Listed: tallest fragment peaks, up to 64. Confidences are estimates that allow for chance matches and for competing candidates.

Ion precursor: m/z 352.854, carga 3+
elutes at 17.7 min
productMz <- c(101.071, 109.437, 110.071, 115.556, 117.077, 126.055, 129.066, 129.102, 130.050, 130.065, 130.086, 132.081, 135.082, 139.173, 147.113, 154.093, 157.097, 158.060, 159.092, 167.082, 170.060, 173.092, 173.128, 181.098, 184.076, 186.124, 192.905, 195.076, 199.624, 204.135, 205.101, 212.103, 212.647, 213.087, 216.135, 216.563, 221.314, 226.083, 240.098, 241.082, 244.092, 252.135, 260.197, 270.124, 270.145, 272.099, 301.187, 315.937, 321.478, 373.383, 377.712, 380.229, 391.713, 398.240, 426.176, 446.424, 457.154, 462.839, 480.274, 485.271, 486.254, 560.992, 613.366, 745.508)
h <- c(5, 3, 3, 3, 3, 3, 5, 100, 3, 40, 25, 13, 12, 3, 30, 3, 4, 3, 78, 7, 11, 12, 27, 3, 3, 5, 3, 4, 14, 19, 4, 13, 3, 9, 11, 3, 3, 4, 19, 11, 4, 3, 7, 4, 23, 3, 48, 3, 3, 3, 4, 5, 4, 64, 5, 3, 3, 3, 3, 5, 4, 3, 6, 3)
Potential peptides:
* QEWSKPPGK, probability 99%
Formula: C48H73N13O14 | Monoisotopic mass: 1055.5400 Da | Bonds covered: 5 of 8 | Observed mass: 1055.540 Da | Residues whose order the peaks leave open: Q1-W3, S4-K5
Peaks accounted for:
y(1)-H2O	129.102
immonium W	159.092
y(4)	398.240
y(3)	301.187
y(1)	147.113
y(1)-NH3	130.086
b(2)-H2O	240.098
y(2)	204.135
y(4)^2+	199.624
int. SK	216.135
b(2)-NH3	241.082
y(6)	613.366
y(4)-H2O	380.229
a(1)	101.071
b(3)-H2O	426.176
y(2)-H2O	186.124
y(7)-NH3^2+	391.713
int. PPG	252.135

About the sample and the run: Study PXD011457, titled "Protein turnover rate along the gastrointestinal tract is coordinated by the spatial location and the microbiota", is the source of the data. Organism: Mus musculus. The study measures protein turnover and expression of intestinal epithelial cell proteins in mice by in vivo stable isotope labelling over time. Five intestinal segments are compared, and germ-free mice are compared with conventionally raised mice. Recorded for this sample: fraction: SAX fraction pH 11. Digestion of the proteins employed trypsin. Spectra were acquired by HCD fragmentation.